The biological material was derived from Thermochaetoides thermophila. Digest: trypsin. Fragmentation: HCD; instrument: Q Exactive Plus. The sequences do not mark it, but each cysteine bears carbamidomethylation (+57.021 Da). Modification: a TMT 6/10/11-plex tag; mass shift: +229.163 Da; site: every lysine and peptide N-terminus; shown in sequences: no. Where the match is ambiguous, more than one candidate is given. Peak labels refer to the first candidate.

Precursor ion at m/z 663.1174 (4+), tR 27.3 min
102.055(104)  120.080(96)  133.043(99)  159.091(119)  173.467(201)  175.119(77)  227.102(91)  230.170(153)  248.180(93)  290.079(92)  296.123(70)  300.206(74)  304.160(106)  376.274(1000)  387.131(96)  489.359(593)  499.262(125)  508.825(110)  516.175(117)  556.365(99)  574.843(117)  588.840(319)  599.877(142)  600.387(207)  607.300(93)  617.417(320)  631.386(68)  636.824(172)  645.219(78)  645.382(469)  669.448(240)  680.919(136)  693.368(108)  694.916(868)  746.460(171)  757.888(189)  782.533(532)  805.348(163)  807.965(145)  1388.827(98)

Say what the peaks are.
y1+ +K: 376.274
y2+ +I: 489.359
y3+ +Q: 617.417
y4+ +E: 746.460
b3+ +NLV: 556.365
b4+ +I: 669.448
b5+ +I: 782.533
b7++ +PH: 508.825
b8++ +C: 588.840
b9++ +L: 645.382
b10+ +V: 1388.827
b10++: 694.916
b12++ +PE: 807.965
y3-NH3+: 600.387
internal PE: 227.102
internal EC: 290.079
internal PEC: 387.131
internal PECE: 516.175
internal PHCLV: 607.300
internal PECEE: 645.219
immonium E: 102.055
immonium C(cam): 133.043
tag ion: 230.170

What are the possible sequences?
NLVIIPHCLVPECEEQIK
Posterior probability: 0.99